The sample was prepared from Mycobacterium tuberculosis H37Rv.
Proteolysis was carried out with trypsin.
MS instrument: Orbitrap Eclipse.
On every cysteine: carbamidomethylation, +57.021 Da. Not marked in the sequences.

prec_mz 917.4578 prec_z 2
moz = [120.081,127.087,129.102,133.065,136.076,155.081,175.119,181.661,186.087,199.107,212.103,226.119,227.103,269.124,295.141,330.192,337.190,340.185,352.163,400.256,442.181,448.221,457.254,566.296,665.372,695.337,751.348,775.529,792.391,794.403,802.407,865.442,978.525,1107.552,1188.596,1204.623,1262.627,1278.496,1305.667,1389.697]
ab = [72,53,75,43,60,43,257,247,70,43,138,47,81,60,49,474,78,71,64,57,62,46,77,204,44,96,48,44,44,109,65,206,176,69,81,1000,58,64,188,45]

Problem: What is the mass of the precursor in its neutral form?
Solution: 1832.901 Da, which is the difference m/z − 1.00728 multiplied by 2.

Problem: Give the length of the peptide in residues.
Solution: Residue count: 16.

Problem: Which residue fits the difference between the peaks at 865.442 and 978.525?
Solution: Gap of 113.083 observed, consistent with residue mass 113.084 for leucine or isoleucine (L/I).

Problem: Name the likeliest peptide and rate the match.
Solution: LGPNM[Oxidation]TPELAVEYVER
Est. probability: 99%

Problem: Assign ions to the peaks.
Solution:
175.119 y(1)
566.296 y(4)
695.337 y(5)
794.403 y(6)
865.442 y(7)
978.525 y(8)
1204.623 y(10)
1305.667 y(11)
792.391 b(8)-CH4SO
127.087 GP-CO internal
155.081 GP internal
199.107 TP internal
212.103 PN internal
227.103 PE internal
269.124 GPN internal
340.185 PEL internal
136.076 imm. Y

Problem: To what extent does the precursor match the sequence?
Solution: The calculated value is m/z 917.4562, and the resulting error is +1.7 ppm.

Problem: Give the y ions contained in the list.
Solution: y1, y4, y5, y6, y7, y8, y10 and y11.

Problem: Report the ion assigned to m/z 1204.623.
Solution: The peak at m/z 1204.623 is assigned to y(10), which represents the last 10 residues (PELAVEYVER), charge 1+.